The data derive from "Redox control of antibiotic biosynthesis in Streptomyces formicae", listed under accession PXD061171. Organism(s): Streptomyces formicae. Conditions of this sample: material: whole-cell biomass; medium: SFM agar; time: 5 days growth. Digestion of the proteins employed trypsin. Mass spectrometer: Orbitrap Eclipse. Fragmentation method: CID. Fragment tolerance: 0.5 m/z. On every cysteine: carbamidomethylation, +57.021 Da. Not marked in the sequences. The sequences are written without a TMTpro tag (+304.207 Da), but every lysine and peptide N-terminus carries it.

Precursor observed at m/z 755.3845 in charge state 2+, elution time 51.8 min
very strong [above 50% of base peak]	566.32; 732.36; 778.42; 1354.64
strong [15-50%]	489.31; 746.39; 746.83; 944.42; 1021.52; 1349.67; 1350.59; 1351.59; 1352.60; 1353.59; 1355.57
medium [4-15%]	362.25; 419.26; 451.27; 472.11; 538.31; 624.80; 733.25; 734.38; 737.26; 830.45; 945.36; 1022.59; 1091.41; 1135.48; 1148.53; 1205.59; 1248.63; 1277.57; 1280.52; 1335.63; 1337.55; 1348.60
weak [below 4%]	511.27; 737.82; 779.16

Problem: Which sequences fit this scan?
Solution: GGFPDNENLSR
Conf.: 99%

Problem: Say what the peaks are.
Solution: 489.31 y4, 732.36 y6, 944.42 y8, 1091.41 y9, 1148.53 y10, 362.25 b1, 419.26 b2, 566.32 b3, 778.42 b5, 1021.52 b7, 1135.48 b8, 1248.63 b9, 1335.63 b10, 830.45 y7-17, 538.31 a3, 746.39 p-18^2, 733.25 y6 13C, 945.36 y8 13C, 1022.59 b7 13C

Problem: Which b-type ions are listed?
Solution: b1, b2, b3, b5, b7, b8, b9 and b10.

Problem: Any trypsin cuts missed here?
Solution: Count: 0.